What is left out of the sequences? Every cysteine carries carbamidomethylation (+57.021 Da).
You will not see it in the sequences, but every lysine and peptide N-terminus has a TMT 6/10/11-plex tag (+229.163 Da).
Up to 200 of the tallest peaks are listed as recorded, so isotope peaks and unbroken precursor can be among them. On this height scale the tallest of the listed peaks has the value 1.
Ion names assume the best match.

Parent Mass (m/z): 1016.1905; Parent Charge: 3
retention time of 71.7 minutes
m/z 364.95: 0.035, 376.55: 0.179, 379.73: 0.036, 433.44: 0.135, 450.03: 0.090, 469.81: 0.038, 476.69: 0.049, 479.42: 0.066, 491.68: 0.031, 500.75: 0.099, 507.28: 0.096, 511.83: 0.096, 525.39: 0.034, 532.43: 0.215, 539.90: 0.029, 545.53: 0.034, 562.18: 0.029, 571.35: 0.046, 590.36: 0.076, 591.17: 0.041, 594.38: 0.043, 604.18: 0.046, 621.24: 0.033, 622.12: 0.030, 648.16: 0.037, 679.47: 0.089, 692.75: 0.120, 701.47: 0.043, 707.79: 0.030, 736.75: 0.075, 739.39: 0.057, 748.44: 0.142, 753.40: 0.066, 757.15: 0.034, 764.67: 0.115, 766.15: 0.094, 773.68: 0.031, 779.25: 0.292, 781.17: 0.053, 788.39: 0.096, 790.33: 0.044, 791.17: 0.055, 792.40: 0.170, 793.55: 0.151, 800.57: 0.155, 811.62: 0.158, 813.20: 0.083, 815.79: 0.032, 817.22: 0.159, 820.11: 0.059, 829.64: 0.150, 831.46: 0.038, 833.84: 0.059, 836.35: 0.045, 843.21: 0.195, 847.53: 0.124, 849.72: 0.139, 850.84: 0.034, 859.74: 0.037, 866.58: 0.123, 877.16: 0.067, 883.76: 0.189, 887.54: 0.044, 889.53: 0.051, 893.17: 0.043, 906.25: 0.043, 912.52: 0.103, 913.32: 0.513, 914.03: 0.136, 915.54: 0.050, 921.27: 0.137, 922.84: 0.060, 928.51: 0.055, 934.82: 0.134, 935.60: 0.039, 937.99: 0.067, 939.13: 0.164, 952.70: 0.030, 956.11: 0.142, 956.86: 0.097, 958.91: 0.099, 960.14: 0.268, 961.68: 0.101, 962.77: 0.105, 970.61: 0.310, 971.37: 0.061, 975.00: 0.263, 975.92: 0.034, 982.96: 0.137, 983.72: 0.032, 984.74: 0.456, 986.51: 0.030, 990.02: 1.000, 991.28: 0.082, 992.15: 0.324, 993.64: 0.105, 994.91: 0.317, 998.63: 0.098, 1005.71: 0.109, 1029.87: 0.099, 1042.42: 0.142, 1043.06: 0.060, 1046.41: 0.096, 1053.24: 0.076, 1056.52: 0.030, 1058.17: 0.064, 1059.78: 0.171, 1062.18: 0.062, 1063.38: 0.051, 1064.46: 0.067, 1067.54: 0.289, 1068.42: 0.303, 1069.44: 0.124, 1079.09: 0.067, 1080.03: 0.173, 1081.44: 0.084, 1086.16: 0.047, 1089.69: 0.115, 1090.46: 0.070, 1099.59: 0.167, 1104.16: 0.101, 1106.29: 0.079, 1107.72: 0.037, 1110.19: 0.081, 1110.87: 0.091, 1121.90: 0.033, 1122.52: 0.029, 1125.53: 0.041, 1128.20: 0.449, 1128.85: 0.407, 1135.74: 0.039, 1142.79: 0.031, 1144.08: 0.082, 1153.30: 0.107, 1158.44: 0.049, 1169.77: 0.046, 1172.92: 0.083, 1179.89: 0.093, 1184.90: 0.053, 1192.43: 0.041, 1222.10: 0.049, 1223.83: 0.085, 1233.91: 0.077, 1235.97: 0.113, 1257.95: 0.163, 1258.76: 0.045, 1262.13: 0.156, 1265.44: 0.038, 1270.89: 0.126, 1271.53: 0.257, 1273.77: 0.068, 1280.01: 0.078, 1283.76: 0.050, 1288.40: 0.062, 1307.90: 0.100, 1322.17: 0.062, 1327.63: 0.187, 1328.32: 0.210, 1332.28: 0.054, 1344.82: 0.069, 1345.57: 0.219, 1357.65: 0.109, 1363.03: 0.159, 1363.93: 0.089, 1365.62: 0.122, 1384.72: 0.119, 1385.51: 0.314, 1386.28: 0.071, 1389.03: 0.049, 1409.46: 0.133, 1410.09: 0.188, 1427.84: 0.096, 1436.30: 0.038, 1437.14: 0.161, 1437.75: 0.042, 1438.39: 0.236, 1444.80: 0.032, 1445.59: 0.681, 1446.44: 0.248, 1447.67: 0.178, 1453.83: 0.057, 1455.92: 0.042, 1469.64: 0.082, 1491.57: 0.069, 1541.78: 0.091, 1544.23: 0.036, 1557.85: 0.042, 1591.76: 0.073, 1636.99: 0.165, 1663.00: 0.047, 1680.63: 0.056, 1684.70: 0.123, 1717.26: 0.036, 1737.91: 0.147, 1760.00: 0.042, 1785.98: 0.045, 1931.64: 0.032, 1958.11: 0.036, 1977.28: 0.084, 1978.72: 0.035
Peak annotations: none made
Call: no confident match

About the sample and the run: The study's record names Homo sapiens and Mus musculus. Experimental condition: material: sorted blood reticulocytes; method: TMT multiplexed, SPS-MS3 with FAIMS; fraction: BPRP fraction 07. The protease used was trypsin. Dissociation method: CID. Fragments were measured at unit resolution, so match them within 0.5 m/z.